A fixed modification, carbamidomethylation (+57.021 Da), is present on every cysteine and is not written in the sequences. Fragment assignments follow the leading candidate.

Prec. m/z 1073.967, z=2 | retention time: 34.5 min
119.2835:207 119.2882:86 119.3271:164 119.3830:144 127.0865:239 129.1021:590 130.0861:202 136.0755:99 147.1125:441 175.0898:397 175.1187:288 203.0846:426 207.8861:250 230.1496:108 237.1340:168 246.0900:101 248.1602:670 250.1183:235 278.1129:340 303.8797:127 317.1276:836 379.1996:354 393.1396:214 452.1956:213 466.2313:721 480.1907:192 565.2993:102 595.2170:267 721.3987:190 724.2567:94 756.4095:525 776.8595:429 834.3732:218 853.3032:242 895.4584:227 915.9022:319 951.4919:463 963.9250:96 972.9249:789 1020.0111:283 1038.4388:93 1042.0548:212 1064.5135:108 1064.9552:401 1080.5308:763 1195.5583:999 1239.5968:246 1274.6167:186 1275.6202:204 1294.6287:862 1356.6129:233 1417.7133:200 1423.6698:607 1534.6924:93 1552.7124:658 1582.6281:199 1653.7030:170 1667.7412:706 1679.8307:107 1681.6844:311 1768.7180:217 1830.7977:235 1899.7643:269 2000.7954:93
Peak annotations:
1195.5583  y10
1294.6287  y11
317.1276  b3
972.9249  y16^2
1080.5308  y9
466.2313  y4
1667.7412  y14
248.1602  y2
1552.7124  y13
1423.6698  y12
129.1021  y1-H2O
951.4919  y8
147.1125  y1
776.8595  y13^2
203.0846  b2
1064.9552  p-H2O^2
175.0898  a2
379.1996  y3
278.1129  int NY
915.9022  y15^2
1681.6844  b14
1899.7643  b16
595.2170  b5
853.3032  b7
250.1183  int NY-CO
1830.7977  y15
834.3732  y14^2
1768.7180  b15
393.1396  int NYD
452.1956  a4
130.0861  y1-NH3
1582.6281  b13
480.1907  b4
1653.7030  a14
230.1496  y2-H2O
565.2993  y5
246.0900  int MN
136.0755  imm(Y)
963.9250  y16-H2O^2
724.2567  b6
1534.6924  y13-H2O
1038.4388  y17^2
Sequences that fit: {"AMNYDEEVDETREVSMTK": "99%"}
Modifications: none; Elemental formula: C87H139N23O36S2; Bonds covered: 15 of 17; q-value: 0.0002; Source protein: Titin (TTN, Q8WZ42); Protein positions: 32148-32165

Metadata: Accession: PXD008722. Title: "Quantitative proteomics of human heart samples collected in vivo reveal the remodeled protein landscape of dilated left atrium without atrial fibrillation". Derived from Homo sapiens. Recorded for this sample: material: right atrium biopsy; clinical group: mitral valve regurgitation; fraction: 9. Digestion protease: trypsin. MS instrument: Q Exactive | fragmentation: HCD.